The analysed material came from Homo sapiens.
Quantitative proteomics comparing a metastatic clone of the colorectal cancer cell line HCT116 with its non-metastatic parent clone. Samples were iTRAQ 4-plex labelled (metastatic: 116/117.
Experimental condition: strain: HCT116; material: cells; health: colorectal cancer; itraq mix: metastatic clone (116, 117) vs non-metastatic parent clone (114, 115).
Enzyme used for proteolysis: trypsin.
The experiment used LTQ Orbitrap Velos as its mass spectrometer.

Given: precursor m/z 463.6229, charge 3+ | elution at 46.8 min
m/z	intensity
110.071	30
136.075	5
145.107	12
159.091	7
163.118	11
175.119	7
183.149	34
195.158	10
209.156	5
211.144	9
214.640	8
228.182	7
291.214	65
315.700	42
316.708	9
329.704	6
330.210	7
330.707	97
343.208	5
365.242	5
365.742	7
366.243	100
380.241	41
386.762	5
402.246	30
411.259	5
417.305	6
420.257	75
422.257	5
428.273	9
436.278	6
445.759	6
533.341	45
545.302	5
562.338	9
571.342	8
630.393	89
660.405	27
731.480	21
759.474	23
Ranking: {"[iTRAQ4plex]-K[iTRAQ4plex]WGVPIEK[iTRAQ4plex]": "99%"}
Modifications: an iTRAQ 4-plex tag on the N-terminus, an iTRAQ 4-plex tag on K1 and an iTRAQ 4-plex tag on K8 | Formula: C58[13C]9H109N14[15N]3O14 | Bonds covered: 6 of 7 | Source protein: DNA topoisomerase 1 (TOP1, P11387) | Location: 735-742 | Organism: Homo sapiens | Order not shown by the fragments: W2-G3
Fragment assignments:
- 145.107: intact tag
- 159.091: immonium W
- 183.149: int(PI-CO)
- 209.156: b1^2+
- 211.144: int(PI)
- 291.214: y1
- 315.700: y4^2+
- 330.707: b3^2+
- 380.241: b4^2+
- 402.246: y2-H2O
- 417.305: b1
- 420.257: y2
- 533.341: y3
- 630.393: y4
- 660.405: b3
- 731.480: a4
- 759.474: b4